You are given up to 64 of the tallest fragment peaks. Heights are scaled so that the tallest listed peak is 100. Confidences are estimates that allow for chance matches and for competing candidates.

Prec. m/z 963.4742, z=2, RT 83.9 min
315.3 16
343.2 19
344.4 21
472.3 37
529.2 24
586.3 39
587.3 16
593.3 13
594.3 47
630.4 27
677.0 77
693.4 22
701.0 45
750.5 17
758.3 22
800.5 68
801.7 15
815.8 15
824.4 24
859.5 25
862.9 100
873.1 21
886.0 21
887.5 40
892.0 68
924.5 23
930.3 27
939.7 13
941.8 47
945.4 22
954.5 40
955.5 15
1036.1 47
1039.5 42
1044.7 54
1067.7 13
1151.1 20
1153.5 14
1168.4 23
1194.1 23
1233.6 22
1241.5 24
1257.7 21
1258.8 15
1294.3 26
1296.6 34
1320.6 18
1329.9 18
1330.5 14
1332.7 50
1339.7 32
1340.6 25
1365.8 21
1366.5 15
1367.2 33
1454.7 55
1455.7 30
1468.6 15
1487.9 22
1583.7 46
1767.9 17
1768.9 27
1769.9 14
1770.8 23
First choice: [+229.1629]-IEGTQESQMVGSSSTR [very high, 99%]
Mods: a TMT 6/10/11-plex tag on the N-terminus | Molecular formula: C74[13C]4H133N22[15N]O31S | Mass error: -1.3 ppm | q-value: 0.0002 | From protein: Inactive tyrosine-protein kinase PEAK1 (PEAK1, Q9H792) | Location: 745-760 | Species: Homo sapiens | Order taken from the database: S7-Q8, G11-R16
Fragment ions: 594.3 = y6; 693.4 = y7 +V; 824.4 = y8 +M; 1039.5 = y10 +SQ; 1168.4 = y11 +E; 1296.6 = y12 +Q; 1454.7 = y14 +GT; 1583.7 = y15 +E; 343.2 = b1 +[+229.1629]-I; 472.3 = b2 +E; 529.2 = b3 +G; 630.4 = b4 +T; 758.3 = b5 +Q; 887.5 = b6 +E; 1233.6 = b9 +SQM; 1332.7 = b10 +V; 315.3 = a1; 859.5 = a6; 954.5 = precursor-H2O++; 1455.7 = y14 13C

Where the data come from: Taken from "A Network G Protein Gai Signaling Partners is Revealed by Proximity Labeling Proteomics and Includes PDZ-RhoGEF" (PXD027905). Organism(s): Homo sapiens. Enzyme used for proteolysis: trypsin. Instrument and fragmentation method: Orbitrap Fusion, CID. MS2 resolution: low (0.5 m/z tolerance).